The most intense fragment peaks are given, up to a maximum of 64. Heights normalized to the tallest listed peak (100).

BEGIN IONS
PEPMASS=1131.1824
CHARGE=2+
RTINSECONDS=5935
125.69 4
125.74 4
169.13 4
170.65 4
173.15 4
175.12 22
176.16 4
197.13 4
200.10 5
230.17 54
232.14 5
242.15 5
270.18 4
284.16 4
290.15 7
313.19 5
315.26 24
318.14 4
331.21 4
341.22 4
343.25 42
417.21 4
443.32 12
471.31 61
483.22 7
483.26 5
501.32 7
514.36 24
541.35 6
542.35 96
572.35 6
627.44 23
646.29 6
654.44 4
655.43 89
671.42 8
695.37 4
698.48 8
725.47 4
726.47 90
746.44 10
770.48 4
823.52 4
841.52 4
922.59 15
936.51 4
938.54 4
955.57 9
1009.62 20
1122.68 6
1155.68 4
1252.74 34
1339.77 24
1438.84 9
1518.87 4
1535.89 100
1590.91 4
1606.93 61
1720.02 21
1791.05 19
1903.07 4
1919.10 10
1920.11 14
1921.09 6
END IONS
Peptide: (tmt)-LQAIAPVSPSINAVVAAVVGR
Probability: 99%
Molecular formula: C99[13C]4H178N27[15N]O28
Calculated mass: 2260.3470 Da
Bonds covered: 18 of 20
Order not shown by the fragments: S10-I11, A17-V18
Peak annotations: 175.12 (y1 +R), 232.14 (y2 +G), 331.21 (y3 +V), 501.32 (y5 +AV), 572.35 (y6 +A), 671.42 (y7 +V), 770.48 (y8 +V), 841.52 (y9 +A), 955.57 (y10 +N), 1155.68 (y12 +SI), 1252.74 (y13 +P), 1339.77 (y14 +S), 1438.84 (y15 +V), 1535.89 (y16 +P), 1606.93 (y17 +A), 1720.02 (y18 +I), 1791.05 (y19 +A), 1919.10 (y20 +Q), 343.25 (b1 +(tmt)-L), 471.31 (b2 +Q), 542.35 (b3 +A), 655.43 (b4 +I), 726.47 (b5 +A), 823.52 (b6 +P), 922.59 (b7 +V), 1009.62 (b8 +S), 938.54 (y10-NH3), 1518.87 (y16-NH3), 315.26 (a1), 443.32 (a2), 514.36 (a3), 627.44 (a4), 698.48 (a5), 1122.68 (parent-NH3++), 169.13 (int PV-CO), 197.13 (int PV), 200.10 (int QA), 242.15 (int VAA), 270.18 (int AVV), 284.16 (int PVS), 313.19 (int QAI), 341.22 (int AVVA), 483.26 (int PSINA), 230.17 (whole tag), 1920.11 (y20 iso1), 1921.09 (y20 iso2)

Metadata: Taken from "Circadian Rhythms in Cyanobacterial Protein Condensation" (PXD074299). Origin (species): Synechococcus elongatus PCC 7942 = FACHB-805. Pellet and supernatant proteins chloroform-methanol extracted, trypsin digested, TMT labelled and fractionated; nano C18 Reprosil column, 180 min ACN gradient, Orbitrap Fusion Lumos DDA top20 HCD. Sample conditions: strain: PCC 7942; time: dusk; extract: insoluble pellet fraction. Digestion protease: trypsin. Spectra from Orbitrap Fusion Lumos, fragmentation method HCD.